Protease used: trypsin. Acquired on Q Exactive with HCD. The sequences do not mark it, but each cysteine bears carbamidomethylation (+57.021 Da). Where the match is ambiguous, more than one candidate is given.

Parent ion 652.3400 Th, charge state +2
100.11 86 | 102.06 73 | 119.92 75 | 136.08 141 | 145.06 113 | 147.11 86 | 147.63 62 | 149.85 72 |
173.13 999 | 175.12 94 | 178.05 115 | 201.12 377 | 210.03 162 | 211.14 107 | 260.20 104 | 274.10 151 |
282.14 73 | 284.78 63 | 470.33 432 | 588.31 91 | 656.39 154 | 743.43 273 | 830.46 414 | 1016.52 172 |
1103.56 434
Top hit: SLSGESSGEPLIK, probability 0.99
PTMs: none | Elemental formula: C55H94N14O22 | Error: -1.0 ppm | Neutral mass: 1302.665 Da | Stretches of unproven order: S1-L2, G4-E5, G8-E9, P10-L11
Peak assignments: imm(E) (102.06), int SG (145.06), y1 (147.11), a2 (173.13), b2 (201.12), int PL (211.14), y2 (260.20), int SGE (274.10), y4 (470.33), y6 (656.39), y7 (743.43), y8 (830.46), y10 (1016.52), y11 (1103.56)